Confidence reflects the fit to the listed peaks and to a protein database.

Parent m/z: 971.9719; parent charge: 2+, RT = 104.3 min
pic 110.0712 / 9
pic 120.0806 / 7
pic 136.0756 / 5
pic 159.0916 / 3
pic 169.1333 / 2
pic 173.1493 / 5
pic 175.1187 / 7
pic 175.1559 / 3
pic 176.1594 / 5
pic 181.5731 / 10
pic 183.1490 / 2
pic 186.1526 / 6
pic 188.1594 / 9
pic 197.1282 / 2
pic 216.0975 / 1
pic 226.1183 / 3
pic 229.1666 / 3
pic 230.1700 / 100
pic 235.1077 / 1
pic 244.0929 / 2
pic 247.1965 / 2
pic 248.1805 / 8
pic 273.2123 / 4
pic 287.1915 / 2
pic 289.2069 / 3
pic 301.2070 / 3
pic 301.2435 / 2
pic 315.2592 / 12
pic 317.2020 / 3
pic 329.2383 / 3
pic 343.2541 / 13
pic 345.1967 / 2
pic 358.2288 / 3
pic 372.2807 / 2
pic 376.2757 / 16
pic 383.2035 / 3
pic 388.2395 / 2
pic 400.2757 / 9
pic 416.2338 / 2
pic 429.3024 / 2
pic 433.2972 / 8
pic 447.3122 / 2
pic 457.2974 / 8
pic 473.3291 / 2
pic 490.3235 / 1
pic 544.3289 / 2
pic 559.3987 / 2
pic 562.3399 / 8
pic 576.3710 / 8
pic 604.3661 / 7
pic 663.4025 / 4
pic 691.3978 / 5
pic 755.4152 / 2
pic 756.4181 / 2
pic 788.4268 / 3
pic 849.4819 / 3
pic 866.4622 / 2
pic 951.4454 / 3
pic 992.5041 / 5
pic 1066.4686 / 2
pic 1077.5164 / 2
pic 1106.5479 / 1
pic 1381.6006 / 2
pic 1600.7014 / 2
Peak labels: 230.1700 is whole tag; 376.2757 is y1; 343.2541 is b1; 315.2592 is a1; 400.2757 is b2; 433.2972 is y2; 562.3399 is y3; 457.2974 is b3; 576.3710 is a4; 604.3661 is b4; 120.0806 is imm(F); 992.5041 is b7; 691.3978 is b5; 663.4025 is a5; 951.4454 is y6; 159.0916 is imm(W); 1066.4686 is y7; 1381.6006 is b10; 544.3289 is y3-H2O; 372.2807 is a2; 1600.7014 is y12; 429.3024 is a3; 1106.5479 is b8
Possible peptides:
1. [TMT6plex]-LGGFSWDNC[Carbamidomethyl]DEGK[TMT6plex]	99%
Modifications: a TMT 6/10/11-plex tag on the N-terminus, carbamidomethylation on C9 and a TMT 6/10/11-plex tag on K13
Chemical formula: C79[13C]8H129N19[15N]2O27S
Monoisotopic mass: 1941.9297 Da
Bonds covered: 11 of 12
From protein: Ganglioside GM2 activator (Gm2a, Q60648)
Residues: 31-43

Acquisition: The sample is from Mus musculus. Conditions of this sample: strain: C57BL/6J background; material: hippocampus; time: postnatal day 20; extract: total proteome (phospho-enrichment flow-through), high-pH reversed-phase fraction; tmt mix: 5 control and 5 Ndr1/2 double knockout hippocampi; fraction: high-pH fraction 4. Digestion was done with trypsin. Spectra were recorded on Orbitrap Eclipse using HCD fragmentation.